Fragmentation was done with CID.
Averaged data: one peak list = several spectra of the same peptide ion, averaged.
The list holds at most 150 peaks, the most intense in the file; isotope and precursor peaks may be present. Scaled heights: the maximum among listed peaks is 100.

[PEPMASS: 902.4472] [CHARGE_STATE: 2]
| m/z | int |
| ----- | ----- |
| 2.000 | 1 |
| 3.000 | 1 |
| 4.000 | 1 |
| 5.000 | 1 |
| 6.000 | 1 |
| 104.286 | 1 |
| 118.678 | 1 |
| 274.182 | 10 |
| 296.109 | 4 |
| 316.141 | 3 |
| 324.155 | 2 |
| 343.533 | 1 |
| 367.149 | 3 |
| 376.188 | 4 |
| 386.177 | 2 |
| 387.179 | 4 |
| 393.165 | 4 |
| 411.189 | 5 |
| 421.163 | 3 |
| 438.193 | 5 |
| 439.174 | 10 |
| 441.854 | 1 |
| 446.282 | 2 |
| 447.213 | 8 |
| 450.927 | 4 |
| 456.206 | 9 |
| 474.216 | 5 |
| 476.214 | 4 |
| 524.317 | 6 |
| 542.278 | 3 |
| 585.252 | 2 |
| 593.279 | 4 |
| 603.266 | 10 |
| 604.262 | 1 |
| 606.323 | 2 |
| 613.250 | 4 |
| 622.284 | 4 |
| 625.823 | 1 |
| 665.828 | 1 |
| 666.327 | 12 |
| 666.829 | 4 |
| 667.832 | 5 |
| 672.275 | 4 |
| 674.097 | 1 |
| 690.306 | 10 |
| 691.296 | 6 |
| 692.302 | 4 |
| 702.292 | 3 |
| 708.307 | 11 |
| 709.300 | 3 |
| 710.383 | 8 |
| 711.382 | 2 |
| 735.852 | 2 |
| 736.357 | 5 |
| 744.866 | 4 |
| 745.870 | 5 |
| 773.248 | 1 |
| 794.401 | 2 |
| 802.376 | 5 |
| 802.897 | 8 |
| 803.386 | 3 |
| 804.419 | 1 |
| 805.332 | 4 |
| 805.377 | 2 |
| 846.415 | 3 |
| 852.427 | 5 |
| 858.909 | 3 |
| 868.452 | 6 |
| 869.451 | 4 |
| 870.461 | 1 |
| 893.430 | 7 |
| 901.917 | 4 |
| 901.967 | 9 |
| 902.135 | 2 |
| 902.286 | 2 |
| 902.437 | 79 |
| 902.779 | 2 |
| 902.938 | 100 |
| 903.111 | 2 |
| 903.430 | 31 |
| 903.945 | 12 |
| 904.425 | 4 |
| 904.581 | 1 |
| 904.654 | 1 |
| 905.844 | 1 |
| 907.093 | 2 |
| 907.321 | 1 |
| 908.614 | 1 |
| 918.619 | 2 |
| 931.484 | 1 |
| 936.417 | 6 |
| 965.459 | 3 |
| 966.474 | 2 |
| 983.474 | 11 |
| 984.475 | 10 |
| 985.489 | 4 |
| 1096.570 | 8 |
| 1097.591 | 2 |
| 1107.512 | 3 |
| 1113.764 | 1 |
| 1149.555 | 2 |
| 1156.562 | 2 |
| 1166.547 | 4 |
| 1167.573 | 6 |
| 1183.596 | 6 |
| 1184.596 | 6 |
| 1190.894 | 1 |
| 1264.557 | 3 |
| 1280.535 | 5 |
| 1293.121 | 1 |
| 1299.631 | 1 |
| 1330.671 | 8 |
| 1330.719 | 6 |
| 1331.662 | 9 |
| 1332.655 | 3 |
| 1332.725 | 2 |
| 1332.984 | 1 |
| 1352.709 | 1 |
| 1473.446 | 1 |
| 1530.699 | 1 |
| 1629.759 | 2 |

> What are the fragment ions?
274.182 y2 +VR | 524.317 y4 +HI | 710.383 y6 +EG | 868.452 y8 +SA | 983.474 y9 +D | 1096.570 y10 +L | 1183.596 y11 +S | 1330.671 y12 +F | 665.828 y12++ | 744.866 y14++ +SA | 802.376 y15++ +D | 858.909 y16++ +L | 316.141 b3 +SLD | 474.216 b5 +SA | 708.307 b7 +FS | 936.417 b9 +LD | 1280.535 b13 | 709.300 b14++ +H | 1530.699 b15 +I | 1629.759 b16 +V | 965.459 y9-H2O | 966.474 y9-NH3 | 1166.547 y11-NH3 | 735.852 y14-H2O++ | 736.357 y14-NH3++ | 456.206 b5-H2O | 603.266 b6-H2O | 690.306 b7-H2O | 893.430 parent-H2O++ | 902.437 parent++ | 387.179 LDSA internal | 393.165 SAFS internal | 421.163 DSAF internal | 604.262 b6-H2O isotope | 711.382 y6 isotope | 869.451 y8 isotope | 870.461 y8 2nd isotope | 902.938 parent++ isotope | 903.430 parent++ 2nd isotope | 903.945 parent++ 3rd isotope | 984.475 y9 isotope | 985.489 y9 2nd isotope | 1097.591 y10 isotope | 1184.596 y11 isotope | 1331.662 y12 isotope | 1332.655 y12 2nd isotope

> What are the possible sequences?
SLDSAFSLDSAEGHIVR [98%]